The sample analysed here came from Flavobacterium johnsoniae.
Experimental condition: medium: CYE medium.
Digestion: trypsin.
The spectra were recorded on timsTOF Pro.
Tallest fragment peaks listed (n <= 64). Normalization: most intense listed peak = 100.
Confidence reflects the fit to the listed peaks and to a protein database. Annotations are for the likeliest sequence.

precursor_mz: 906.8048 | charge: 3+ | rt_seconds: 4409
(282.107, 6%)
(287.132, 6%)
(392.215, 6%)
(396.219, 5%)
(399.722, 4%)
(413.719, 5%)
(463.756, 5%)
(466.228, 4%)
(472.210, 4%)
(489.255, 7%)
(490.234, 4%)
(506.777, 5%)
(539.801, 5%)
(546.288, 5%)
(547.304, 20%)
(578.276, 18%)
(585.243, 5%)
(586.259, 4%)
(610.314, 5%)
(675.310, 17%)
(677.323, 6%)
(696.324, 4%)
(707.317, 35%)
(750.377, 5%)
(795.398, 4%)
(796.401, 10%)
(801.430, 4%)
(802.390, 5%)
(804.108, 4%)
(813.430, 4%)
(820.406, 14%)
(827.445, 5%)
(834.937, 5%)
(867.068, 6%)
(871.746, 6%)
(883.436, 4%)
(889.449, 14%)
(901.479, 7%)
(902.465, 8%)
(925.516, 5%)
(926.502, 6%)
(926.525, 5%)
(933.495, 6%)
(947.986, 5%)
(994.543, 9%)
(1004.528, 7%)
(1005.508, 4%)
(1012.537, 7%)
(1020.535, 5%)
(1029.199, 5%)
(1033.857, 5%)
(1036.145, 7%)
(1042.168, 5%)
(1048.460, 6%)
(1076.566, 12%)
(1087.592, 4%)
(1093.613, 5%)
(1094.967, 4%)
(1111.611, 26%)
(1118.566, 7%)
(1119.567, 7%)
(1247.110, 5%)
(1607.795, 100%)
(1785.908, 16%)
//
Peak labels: 392.22 y4+; 490.23 int. PYQT; 578.28 y6+; 610.31 y12++; 675.31 int. PYQTNA; 696.32 b7-NH3+; 707.32 y7+; 795.40 y15-H2O++; 802.39 y8-H2O+; 820.41 y8+; 925.52 b9+; 926.53 b9+ iso1; 933.50 y9+; 994.54 b10-H2O+; 1004.53 y10+; 1012.54 b10+; 1093.61 b11-H2O+; 1111.61 b11+; 1118.57 y11+; 1119.57 y11+ iso1; 1607.80 y15+; 1785.91 b17+
Candidate sequences:
  ILSNGNNLVSVPYQTNALIEADSTGK, probable, 90%
Modified residues: none
Chemical formula: C117H192N32O42
Error: +2.0 ppm
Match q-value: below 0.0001
Protein match: Trimeric autotransporter adhesin (Fjoh_2050, A5FI90)
Organism: Flavobacterium johnsoniae
Residues whose order the peaks leave open: I1-V9, P12-Q14, A21-D22, S23-K26